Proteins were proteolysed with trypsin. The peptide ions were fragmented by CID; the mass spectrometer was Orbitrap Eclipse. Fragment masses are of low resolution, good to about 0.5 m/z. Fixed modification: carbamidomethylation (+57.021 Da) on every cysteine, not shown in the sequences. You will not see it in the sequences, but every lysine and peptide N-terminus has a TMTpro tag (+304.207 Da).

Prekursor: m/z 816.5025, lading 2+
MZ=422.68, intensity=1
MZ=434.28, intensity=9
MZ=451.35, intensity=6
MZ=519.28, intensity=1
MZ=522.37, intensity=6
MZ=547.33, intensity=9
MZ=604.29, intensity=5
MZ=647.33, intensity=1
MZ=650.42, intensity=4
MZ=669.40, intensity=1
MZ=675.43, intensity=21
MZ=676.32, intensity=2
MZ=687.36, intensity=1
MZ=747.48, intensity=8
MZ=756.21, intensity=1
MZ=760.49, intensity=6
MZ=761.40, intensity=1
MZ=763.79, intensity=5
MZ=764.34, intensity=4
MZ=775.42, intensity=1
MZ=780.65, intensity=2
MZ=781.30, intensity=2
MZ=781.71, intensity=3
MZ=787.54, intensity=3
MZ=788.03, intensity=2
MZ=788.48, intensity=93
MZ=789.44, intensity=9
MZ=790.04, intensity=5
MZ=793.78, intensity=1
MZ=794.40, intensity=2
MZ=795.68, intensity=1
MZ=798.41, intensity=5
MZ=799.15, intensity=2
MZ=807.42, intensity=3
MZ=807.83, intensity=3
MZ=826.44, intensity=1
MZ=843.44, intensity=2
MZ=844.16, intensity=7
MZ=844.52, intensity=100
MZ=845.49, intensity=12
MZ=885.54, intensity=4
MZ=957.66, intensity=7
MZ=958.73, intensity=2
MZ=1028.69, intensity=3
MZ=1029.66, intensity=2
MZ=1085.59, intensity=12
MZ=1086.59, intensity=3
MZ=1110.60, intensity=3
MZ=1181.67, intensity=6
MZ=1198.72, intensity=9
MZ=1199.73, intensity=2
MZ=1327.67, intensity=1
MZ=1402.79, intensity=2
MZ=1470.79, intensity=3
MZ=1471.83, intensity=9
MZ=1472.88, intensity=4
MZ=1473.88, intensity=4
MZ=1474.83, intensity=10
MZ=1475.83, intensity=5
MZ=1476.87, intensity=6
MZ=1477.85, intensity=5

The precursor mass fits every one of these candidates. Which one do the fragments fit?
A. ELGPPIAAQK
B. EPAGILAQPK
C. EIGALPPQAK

Answer: C
b and y ions matched to peaks: 10 for A, 7 for B and 18 for C.

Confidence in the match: 0.99
Peak annotations:
mz,ion
451.35,y1
522.37,y2
650.42,y3
747.48,y4
844.52,y5
957.66,y6
1028.69,y7
1085.59,y8
1198.72,y9
434.28,b1
547.33,b2
604.29,b3
675.43,b4
788.48,b5
885.54,b6
1110.60,b8
760.49,a5
807.42,parent-18(2+)
676.32,b4 isotope
789.44,b5 isotope
845.49,y5 isotope
958.73,y6 isotope
1029.66,y7 isotope
1086.59,y8 isotope
1199.73,y9 isotope